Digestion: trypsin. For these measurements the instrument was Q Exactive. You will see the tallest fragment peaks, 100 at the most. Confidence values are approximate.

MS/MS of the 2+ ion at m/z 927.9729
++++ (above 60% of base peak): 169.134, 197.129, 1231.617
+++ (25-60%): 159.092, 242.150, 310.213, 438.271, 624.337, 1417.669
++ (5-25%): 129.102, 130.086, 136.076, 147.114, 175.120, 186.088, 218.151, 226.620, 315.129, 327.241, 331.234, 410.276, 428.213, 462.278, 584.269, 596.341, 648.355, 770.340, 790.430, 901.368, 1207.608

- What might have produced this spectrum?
  * PVLQGEPNTEAAWMLAK (confidence 99%)

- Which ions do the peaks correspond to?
  y1-H2O+ (129.102), y1-NH3+ (130.086), y1+ (147.114), imm. W (159.092), a2+ (169.134), int. QG (186.088), b2+ (197.129), y2+ (218.151), int. LQ (242.150), b3+ (310.213), int. QGE (315.129), y3+ (331.234), a4+ (410.276), int. LQGE (428.213), b4+ (438.271), y4+ (462.278), int. PNTEAA (584.269), a6+ (596.341), b6+ (624.337), y5+ (648.355), y7+ (790.430), b12+ (1207.608), y11+ (1231.617), y13+ (1417.669)

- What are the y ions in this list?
  y1, y2, y3, y4, y5, y7, y11 and y13.

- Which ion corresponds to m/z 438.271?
  The peak at m/z 438.271 is the ion b4+, which here means the first 4 residues (PVLQ), charge 1+.

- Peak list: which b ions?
  b2, b3, b4, b6 and b12.